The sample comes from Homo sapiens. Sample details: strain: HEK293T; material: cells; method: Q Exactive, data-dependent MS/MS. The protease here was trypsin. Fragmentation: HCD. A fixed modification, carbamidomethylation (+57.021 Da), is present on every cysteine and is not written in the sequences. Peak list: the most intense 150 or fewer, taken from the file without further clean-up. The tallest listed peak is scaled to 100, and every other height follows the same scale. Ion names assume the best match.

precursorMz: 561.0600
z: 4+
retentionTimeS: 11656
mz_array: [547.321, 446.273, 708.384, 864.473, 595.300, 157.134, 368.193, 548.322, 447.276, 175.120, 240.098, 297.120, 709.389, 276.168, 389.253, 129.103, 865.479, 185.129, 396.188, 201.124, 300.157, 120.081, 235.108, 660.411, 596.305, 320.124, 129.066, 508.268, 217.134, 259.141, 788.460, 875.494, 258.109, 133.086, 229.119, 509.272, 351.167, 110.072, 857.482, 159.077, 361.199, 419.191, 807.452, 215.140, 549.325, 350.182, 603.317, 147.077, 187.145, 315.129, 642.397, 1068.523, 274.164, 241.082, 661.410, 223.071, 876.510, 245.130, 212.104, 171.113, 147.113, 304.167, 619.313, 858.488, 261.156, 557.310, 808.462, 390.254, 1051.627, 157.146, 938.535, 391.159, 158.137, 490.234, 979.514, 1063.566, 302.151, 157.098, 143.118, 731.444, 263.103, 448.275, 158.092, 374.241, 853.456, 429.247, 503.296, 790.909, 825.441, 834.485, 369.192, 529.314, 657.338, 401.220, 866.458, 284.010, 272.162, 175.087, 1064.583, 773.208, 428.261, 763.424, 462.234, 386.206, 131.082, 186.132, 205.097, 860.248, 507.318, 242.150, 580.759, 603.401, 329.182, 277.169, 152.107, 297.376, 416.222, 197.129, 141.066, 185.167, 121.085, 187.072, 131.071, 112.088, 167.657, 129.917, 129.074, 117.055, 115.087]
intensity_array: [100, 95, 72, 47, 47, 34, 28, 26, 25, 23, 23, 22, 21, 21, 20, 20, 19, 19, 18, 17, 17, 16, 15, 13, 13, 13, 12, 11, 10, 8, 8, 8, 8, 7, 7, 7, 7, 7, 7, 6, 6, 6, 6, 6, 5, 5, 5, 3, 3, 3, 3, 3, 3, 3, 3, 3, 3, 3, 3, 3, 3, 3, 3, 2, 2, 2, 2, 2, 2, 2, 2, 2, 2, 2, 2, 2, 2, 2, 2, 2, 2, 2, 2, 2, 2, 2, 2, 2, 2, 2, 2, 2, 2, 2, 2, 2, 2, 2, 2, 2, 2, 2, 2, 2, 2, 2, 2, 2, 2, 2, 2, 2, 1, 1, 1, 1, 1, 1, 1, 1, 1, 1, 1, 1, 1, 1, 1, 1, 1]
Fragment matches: 175.12: y1, 276.17: y2, 389.25: y3, 446.27: y4, 547.32: y5, 274.16: y5^2, 660.41: y6, 731.44: y7, 788.46: y8, 875.49: y9, 185.13: b2, 300.16: b3, 603.32: b6, 853.46: b8, 790.91: b15^2, 158.09: y1-NH3, 259.14: y2-NH3, 428.26: y4-H2O, 429.25: y4-NH3, 529.31: y5-H2O, 642.40: y6-H2O, 857.48: y9-H2O, 157.13: a2, 272.16: a3, 129.07: internal GA, 129.10: internal GV-CO, 131.08: internal TG-CO, 141.07: internal TG-H2O, 143.12: internal GL-CO, 157.10: internal GV, 159.08: internal TG, 171.11: internal GL, 187.07: internal AD, 187.15: internal LT-CO, 197.13: internal LT-H2O, 201.12: internal LS, 205.10: internal FG, 215.14: internal LT, 235.11: internal DF-CO, 242.15: internal GAL, 263.10: internal DF, 304.17: internal FGV, 320.12: internal DFG, 329.18: internal LSGA, 391.16: internal ADFG, 419.19: internal DFGV, 110.07: Imm-H, 112.09: Imm-R-NH3, 120.08: Imm-F, 121.09: Imm-F isotope, 158.14: a2 isotope, 186.13: b2 isotope, 277.17: y2 isotope, 390.25: y3 isotope, 447.28: y4 isotope, 448.28: y4 2nd isotope, 548.32: y5 isotope, 549.33: y5 2nd isotope, 661.41: y6 isotope, 858.49: y9-H2O isotope
Best match: LADFGVLHRNELSGALTGLTR at M+1
Reliability: 0.90
Modified residues: none
Theoretical neutral mass: 2239.2073 Da
Explained intensity: 56%
Backbone bonds with an ion: 13 of 20
Stretches of unproven order: L1-A2, F4-V6, L7-H8, R9-L12